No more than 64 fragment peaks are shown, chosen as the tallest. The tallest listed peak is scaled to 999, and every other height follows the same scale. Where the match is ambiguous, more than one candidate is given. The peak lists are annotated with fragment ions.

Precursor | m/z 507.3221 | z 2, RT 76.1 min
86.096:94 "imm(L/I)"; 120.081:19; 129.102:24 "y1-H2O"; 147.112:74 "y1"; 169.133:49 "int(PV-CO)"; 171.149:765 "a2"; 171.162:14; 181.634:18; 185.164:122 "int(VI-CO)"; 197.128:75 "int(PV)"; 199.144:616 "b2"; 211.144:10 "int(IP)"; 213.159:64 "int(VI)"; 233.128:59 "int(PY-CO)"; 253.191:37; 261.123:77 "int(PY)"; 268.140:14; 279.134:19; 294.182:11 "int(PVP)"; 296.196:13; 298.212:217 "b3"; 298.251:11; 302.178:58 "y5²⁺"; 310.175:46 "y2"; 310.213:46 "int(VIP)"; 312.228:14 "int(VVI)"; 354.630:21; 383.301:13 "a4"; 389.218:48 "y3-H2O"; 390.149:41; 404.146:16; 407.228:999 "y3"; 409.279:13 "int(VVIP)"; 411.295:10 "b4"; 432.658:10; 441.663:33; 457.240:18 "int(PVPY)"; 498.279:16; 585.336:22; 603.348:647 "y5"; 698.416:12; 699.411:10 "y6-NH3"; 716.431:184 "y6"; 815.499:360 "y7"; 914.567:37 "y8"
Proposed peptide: VVVIPVPYK
P(correct): 0.99
Mods: none; Error: -2.4 ppm; Explained intensity: 94%; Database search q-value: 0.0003; Precursor neutral mass: 1012.630 Da; Peptide ends: one end was not made by the enzyme

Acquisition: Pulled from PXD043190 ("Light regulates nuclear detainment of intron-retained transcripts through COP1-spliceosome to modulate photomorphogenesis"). The sample derives from Arabidopsis thaliana. Sample details: genotype: DCS2 overexpression (YFP tag); treatment: immunoprecipitation bait DCS2 (YFP tag). The peptides come from proteins digested with trypsin. Instrument used: Orbitrap Fusion. Fragmentation used: HCD.